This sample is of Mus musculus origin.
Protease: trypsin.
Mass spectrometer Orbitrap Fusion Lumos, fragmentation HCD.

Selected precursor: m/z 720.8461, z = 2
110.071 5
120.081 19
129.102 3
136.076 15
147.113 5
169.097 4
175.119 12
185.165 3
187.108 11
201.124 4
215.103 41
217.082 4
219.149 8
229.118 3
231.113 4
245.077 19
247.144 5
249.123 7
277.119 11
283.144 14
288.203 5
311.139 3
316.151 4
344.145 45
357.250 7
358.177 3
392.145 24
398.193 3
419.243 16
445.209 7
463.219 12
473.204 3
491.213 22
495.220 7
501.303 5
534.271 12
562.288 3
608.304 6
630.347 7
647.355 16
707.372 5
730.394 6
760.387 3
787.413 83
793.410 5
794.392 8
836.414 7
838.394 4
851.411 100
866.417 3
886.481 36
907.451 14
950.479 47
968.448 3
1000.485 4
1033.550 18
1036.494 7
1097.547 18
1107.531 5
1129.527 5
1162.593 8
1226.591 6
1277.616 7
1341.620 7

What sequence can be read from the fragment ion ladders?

Given a precursor m/z of 720.8461 and a charge of 2+, the neutral mass equals 1439.678 Da.

y-ion series, C-terminus onward, starting at 19.018 (water plus a proton):
y1 175.119: +156.101 = R
y2 288.203: +113.084 = L/I
y3 419.243: +131.040 = M
y4 534.271: +115.028 = D
y5 647.355: +113.084 = L/I
y6 794.392: +147.037 = M(+15.99)
y7 851.411: +57.019 = G
y8 950.479: +99.068 = V
y9 1097.547: +147.068 = F
y10 1226.591: +129.044 = E
y11 1341.620: +115.029 = D
Intact peptide (MH+) less the final y ion: 99.06 = V

For the b series, read from the N-terminus and start from a proton (1.007):
b2 215.103: +214.096 = a gap (could be D + V, in either order)
b3 344.145: +129.042 = E
b4 491.213: +147.068 = F

Record: peptide VDEFVGM(ox)LDMIR, matched; mass 1439.679 Da, calculated. Telling L from I takes more than these masses.

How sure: confident, 99%
Assigned peaks:
120.081,imm F
175.119,y1
187.108,a2
201.124,LD-CO internal
215.103,b2
217.082,DE-CO internal
219.149,FV-CO internal
229.118,LD internal
245.077,DE internal
247.144,FV internal
249.123,EF-CO internal
277.119,EF internal
288.203,y2
316.151,a3
344.145,b3
392.145,DEF internal
419.243,y3
463.219,a4
473.204,b4-H2O
491.213,b4
534.271,y4
647.355,y5
730.394,y6-CH4SO
787.413,y7-CH4SO
794.392,y6
851.411,y7
886.481,y8-CH4SO
950.479,y8
1033.550,y9-CH4SO
1097.547,y9
1162.593,y10-CH4SO
1226.591,y10
1277.616,y11-CH4SO
1341.620,y11